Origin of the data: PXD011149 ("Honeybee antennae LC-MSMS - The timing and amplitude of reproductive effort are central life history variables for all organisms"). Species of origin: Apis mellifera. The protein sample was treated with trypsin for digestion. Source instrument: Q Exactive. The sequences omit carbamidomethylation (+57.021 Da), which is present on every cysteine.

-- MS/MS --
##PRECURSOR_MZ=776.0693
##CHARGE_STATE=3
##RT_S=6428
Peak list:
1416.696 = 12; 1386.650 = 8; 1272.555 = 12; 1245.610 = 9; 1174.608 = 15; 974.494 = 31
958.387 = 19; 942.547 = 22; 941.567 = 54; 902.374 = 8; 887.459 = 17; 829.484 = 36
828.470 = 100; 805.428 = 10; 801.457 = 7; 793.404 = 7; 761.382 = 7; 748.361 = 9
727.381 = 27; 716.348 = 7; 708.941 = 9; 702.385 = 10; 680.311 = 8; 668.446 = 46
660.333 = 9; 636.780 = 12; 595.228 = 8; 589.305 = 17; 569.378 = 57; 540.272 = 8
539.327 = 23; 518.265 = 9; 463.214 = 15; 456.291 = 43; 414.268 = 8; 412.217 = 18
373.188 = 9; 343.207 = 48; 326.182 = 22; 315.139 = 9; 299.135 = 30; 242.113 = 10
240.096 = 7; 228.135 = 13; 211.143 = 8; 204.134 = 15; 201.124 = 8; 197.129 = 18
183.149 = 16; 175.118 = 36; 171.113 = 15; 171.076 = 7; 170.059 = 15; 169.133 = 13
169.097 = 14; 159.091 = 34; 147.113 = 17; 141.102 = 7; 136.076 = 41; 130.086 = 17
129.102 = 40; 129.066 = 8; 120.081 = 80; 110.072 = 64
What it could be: {"WQLKDENNEDIICVLIPAR": "99%"}
Elemental formula: C102H164N28O32S
Precursor mass error: +3.2 ppm
Species: Apis mellifera
Observed mass: 2325.186 Da
Fragment matches:
Imm-W 159.091
y1 175.118
b2 315.139
y3-NH3 326.182
y3 343.207
internal-ICV 373.188
y4 456.291
y5 569.378
b10 2+ 636.780
y6 668.446
y7 828.470
y8 941.567
b10 1272.555